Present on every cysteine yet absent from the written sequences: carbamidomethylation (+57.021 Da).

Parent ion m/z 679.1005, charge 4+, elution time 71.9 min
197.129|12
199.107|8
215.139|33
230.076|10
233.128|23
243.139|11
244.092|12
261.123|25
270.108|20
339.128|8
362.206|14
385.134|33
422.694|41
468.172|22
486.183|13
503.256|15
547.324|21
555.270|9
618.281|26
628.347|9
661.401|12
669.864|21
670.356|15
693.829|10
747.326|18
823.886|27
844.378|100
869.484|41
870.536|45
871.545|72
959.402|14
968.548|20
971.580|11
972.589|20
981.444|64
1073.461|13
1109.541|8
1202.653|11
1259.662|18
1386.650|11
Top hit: KVGANASLQVVPYYNKPTQEGMYR
P(correct): 0.90
PTMs: none
Calculated monoisotopic mass: 2712.3694 Da
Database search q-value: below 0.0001
Protein match: 4-hydroxy-tetrahydrodipicolinate synthase (dapA, Q1LPH2)
Neutral mass: 2712.373 Da
Identified fragments: y8 = 981.444; y9 = 1109.541; y9++ = 555.270; y11 = 1386.650; y11++ = 693.829; y13++ = 823.886; b7 = 628.347; b9 = 869.484; b10 = 968.548; b8-H2O++ = 362.206

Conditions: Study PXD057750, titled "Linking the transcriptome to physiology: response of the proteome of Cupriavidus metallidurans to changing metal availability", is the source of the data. The biological source of the sample is Cupriavidus metallidurans CH34. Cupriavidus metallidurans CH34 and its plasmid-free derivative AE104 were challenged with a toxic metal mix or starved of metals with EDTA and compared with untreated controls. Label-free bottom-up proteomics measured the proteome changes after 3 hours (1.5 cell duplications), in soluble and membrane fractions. The sample: medium: Tris-buffered mineral salt medium with sodium gluconate. The digestion used trypsin. Spectra were acquired by HCD fragmentation; the instrument was Orbitrap Exploris 480.